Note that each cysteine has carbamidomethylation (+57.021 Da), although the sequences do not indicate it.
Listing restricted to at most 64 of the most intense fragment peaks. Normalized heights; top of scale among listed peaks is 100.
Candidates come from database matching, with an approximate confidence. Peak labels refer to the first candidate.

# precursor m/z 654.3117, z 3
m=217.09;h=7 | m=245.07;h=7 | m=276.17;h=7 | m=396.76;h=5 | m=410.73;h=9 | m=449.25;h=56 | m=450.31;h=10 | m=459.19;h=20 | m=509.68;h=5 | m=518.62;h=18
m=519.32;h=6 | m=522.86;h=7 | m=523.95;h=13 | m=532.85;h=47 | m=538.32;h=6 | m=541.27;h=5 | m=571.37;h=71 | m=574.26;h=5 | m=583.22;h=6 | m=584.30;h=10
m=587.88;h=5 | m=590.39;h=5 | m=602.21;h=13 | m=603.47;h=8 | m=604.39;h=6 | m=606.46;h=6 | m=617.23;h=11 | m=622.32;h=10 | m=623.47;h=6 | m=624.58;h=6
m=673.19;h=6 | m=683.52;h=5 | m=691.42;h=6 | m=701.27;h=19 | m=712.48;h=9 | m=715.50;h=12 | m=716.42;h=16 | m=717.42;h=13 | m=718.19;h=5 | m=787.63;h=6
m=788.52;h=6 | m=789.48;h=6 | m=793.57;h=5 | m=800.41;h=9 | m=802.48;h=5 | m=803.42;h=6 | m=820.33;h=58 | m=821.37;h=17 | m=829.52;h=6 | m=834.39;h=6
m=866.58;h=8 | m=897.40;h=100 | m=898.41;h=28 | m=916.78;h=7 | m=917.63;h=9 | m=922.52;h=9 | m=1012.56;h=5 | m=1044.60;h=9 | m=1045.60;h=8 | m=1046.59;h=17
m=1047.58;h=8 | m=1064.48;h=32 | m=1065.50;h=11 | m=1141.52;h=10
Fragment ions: 276.17 = y2, 538.32 = y4, 701.27 = y5, 800.41 = y6, 897.40 = y7, 449.25 = y7 2+, 1044.60 = y8, 522.86 = y8 2+, 1141.52 = y9, 571.37 = y9 2+, 691.42 = b5, 820.33 = b6, 410.73 = b6 2+, 459.19 = b7 2+, 1064.48 = b8, 532.85 = b8 2+, 712.48 = b11 2+, 617.23 = b4-NH3, 673.19 = b5-H2O, 523.95 = b8-H2O 2+, 834.39 = b13-H2O 2+, 821.37 = b6 iso1, 898.41 = y7 iso1, 1065.50 = b8 iso1
Best hit: QRYWGEPFPVYFDEK
Probability correct: 0.99
Mods: none
Molecular formula: C95H125N21O25
Calculated mass: 1959.9155 Da
Mass error: -1.2 ppm
Explained intensity: 64%
Neutral mass: 1959.913 Da
Stretches of unproven order: Q1-G5, F12-D13, E14-K15

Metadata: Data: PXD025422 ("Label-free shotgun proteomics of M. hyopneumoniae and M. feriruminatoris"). The study covers Mesomycoplasma hyopneumoniae 232 and Mycoplasma feriruminatoris. The sample: strain: 232; material: cells; medium: Hayflick medium without glucose with 0.5% sodium pyruvate; time: 48 h growth. For digestion, trypsin was used. Run on LTQ Orbitrap Velos, fragmented with CID. MS2 resolution: low (0.5 m/z tolerance).